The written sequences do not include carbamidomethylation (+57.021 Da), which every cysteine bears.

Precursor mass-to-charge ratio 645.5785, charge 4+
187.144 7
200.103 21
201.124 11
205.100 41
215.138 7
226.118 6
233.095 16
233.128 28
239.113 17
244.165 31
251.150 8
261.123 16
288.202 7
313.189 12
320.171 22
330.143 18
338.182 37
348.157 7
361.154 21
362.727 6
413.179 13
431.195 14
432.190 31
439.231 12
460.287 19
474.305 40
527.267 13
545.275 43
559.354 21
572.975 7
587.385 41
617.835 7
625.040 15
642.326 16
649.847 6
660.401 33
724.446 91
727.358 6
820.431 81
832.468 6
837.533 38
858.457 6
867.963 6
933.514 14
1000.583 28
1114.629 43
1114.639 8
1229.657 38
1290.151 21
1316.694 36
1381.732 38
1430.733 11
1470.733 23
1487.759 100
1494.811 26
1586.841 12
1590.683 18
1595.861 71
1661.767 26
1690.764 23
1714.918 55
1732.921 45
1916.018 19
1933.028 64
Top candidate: TMQALPYSTVGNSN(+0.98)NYLHLSVLR
Est. probability: 80%
Also possible: TMQALPYSTVGNSNN(+0.98)YLHLSVLR (15%); TMQALPYSTVGN(+0.98)SNNYLHLSVLR (5%)
From protein: Complement C3 (C3, P01024)
Location: 440-462
Neutral mass: 2578.285 Da
Peak labels for the first candidate:
200.103: internal QA
201.124: internal TV
205.100: a2
233.095: b2
233.128: internal PY-CO
251.150: internal LH
261.123: internal PY
288.202: y2
313.189: internal QAL
320.171: internal HLS-H2O
330.143: internal PYS-H2O
338.182: internal HLS
348.157: internal PYS
361.154: b3
362.727: y6++
432.190: b4
474.305: y4
527.267: b5-H2O
545.275: b5
587.385: y5
642.326: b6
649.847: y11-H2O++
724.446: y6
837.533: y7
1000.583: y8
1114.639: y9
1229.657: y10
1290.151: p++
1316.694: y11
1430.733: y12
1470.733: y13-NH3
1487.759: y13
1586.841: y14

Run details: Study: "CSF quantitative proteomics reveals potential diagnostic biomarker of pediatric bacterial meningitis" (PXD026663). The material is from Homo sapiens. Label-free proteomics of cerebrospinal fluid from children with bacterial meningitis, viral meningitis and non-infected hospital controls. The aim is to find proteins that distinguish bacterial meningitis from the other groups as diagnostic biomarkers. Conditions of this sample: material: cerebrospinal fluid. The protease used was trypsin. Measurements were performed with Q Exactive as the instrument. These are deconvoluted peaks, so an ion of higher charge, the precursor included, can appear at its 1+ m/z.